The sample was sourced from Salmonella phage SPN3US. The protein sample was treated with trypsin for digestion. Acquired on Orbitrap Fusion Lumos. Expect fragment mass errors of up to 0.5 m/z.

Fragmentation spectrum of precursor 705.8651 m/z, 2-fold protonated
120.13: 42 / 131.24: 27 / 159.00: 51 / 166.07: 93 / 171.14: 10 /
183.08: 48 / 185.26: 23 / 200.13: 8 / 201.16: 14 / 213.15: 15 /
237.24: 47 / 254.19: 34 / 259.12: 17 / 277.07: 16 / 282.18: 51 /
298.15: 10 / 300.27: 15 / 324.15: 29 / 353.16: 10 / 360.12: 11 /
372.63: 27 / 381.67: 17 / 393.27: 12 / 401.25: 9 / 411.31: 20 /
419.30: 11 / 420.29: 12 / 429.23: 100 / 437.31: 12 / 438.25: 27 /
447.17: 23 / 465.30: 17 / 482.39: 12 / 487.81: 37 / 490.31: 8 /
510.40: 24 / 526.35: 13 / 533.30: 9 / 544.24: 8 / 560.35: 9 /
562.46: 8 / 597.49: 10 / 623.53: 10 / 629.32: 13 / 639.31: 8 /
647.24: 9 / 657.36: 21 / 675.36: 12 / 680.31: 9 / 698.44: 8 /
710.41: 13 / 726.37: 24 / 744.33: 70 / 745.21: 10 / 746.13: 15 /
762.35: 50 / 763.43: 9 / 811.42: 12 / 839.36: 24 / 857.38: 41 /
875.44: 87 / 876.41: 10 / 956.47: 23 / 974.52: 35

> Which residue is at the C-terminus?
F, that is, phenylalanine.

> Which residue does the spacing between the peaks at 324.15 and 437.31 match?
Gap of 113.16 observed, consistent with residue mass 113.08 for leucine or isoleucine (L/I).

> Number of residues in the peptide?
13 amino acid residues.

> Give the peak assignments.
y1 at 166.07 | y2 at 237.24 | y3 at 324.15 | y4 at 437.31 | b2 at 277.07 | b4 at 465.30 | b6 at 675.36 | b7 at 762.35 | b8 at 875.44 | b9 at 974.52 | b2-H2O at 259.12 | b3-H2O at 360.12 | b4-H2O at 447.17 | b5-H2O at 544.24 | b6-H2O at 657.36 | b7-H2O at 744.33 | b8-H2O at 857.38 | b9-H2O at 956.47 | imm F at 120.13 | b7-H2O 13C at 745.21 | b7 13C at 763.43 | b8 13C at 876.41

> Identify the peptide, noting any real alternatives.
EM(ox)TSPLSLVISAF [0.99]

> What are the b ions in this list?
b2, b4, b6, b7, b8 and b9.

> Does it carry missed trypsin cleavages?
No site was missed.